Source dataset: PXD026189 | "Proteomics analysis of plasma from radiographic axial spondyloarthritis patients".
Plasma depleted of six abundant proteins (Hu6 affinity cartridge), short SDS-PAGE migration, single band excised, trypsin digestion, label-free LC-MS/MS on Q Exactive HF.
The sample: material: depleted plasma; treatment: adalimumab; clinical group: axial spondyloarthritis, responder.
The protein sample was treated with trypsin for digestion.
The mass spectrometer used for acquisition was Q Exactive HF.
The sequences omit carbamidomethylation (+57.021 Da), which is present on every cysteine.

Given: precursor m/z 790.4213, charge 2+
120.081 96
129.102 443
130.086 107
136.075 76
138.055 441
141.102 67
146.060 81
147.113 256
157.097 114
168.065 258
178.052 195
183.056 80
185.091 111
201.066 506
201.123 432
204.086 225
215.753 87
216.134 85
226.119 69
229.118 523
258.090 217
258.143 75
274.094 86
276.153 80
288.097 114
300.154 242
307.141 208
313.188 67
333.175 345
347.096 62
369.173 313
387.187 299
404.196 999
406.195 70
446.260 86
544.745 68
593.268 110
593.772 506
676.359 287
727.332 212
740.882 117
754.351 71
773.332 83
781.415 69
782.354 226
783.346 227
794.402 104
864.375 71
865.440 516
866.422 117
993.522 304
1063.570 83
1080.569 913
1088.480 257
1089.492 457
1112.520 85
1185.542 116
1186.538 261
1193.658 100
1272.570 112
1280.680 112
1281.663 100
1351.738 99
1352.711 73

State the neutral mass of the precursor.
Multiplying (m/z − 1.00728) by 2 gives a neutral mass of 1578.828 Da.

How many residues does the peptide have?
A total of 15 residues.

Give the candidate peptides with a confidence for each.
VEASISKANSFLGEK
Probability correct: 0.99

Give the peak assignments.
1080.569 -> y10+; 229.118 -> b2+; 865.440 -> y8+; 129.102 -> y1-H2O+; 201.123 -> a2+; 333.175 -> y3+; 369.173 -> b4-H2O+; 993.522 -> y9+; 387.187 -> b4+; 676.359 -> y13++; 147.113 -> y1+; 300.154 -> b3+; 740.882 -> y14++; 1280.680 -> y12+; 130.086 -> y1-NH3+; 794.402 -> y7+; 1193.658 -> y11+; 1351.738 -> y13+; 120.081 -> imm F; 446.260 -> y4+; 216.134 -> int(SK); 276.153 -> y2+; 258.143 -> y2-H2O+; 781.415 -> precursor-H2O++

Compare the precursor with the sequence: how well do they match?
Taking 790.4199 as the calculated m/z, the error equals +1.7 ppm.